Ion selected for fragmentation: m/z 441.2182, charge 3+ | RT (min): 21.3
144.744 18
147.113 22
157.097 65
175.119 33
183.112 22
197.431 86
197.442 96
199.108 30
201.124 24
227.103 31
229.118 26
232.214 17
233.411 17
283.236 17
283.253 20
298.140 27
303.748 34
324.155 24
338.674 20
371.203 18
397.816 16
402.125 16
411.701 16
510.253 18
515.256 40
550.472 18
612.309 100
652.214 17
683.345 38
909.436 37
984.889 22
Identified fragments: 147.113 = y1+, 201.124 = a2+, 229.118 = b2+, 298.140 = b3-H2O+, 324.155 = internal PPE, 371.203 = y3+, 510.253 = b5+, 515.256 = y5+, 612.309 = y6+, 683.345 = y7+, 909.436 = y9+
Sequence: LDSPPEAPSGHSK
How sure: 99%
Theoretical neutral mass: 1320.6310 Da; Source protein: Pyrroline-5-carboxylate reductase (PYCR1, A0A3Q2HE24); Location: 309-321; Taxon: Equus caballus; Precursor neutral mass: 1320.633 Da

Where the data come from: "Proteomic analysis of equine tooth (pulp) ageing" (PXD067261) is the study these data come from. The sample was obtained from Equus caballus. Recorded for this sample: material: dental pulp of cheek tooth; extract: guanidine hydrochloride extract. Cleavage enzyme: trypsin. Data were collected on Q Exactive HF.